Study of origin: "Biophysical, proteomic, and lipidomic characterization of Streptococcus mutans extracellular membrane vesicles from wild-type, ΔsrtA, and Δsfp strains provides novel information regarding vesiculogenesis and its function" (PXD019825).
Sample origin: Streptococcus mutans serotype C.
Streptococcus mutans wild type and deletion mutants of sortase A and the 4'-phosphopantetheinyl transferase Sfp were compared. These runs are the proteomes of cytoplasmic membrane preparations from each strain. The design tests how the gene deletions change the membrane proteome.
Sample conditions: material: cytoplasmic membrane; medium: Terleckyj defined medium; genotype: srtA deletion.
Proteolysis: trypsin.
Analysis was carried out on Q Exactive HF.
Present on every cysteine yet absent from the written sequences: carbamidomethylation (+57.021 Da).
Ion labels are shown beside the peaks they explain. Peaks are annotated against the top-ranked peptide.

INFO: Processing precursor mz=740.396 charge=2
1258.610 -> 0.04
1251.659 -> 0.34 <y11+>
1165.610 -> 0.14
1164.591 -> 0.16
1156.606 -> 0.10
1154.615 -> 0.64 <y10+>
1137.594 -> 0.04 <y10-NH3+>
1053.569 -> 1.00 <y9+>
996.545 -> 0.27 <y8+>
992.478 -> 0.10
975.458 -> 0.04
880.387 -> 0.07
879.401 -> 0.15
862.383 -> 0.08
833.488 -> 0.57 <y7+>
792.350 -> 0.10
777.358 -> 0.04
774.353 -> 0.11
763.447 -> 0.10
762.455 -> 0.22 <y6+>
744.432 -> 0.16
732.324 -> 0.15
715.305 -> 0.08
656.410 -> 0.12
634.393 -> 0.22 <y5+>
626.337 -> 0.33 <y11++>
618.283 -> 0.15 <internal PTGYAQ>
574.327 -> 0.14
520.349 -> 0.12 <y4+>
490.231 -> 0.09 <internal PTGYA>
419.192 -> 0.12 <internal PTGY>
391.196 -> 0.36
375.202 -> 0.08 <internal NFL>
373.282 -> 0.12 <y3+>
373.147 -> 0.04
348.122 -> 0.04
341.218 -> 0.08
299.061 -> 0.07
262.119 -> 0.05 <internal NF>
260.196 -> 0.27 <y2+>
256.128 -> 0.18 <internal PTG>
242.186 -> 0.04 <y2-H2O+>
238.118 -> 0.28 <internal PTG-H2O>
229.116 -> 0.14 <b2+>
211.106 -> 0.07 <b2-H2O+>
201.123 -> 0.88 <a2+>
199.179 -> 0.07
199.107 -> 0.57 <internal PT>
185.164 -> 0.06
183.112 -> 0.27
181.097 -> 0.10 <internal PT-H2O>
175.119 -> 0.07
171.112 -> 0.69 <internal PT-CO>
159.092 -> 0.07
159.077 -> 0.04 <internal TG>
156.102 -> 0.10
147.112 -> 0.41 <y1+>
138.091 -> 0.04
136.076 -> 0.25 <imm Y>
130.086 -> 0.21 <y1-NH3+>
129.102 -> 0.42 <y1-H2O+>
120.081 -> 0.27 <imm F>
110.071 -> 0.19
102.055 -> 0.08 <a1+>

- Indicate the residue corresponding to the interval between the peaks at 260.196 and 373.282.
  The separation is 113.086, consistent with leucine or isoleucine (L/I) at residue mass 113.084.

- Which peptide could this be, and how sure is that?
  - EVPTGYAQNFLIK - 0.99

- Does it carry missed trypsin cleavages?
  None were missed.

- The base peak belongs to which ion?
  mz=1053.569; ion=y9+; description=the last 9 residues (GYAQNFLIK), charge 1+

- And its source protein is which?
  Large ribosomal subunit protein bL9 (rplI, A0AAX1K1Y9), residues 20 to 32.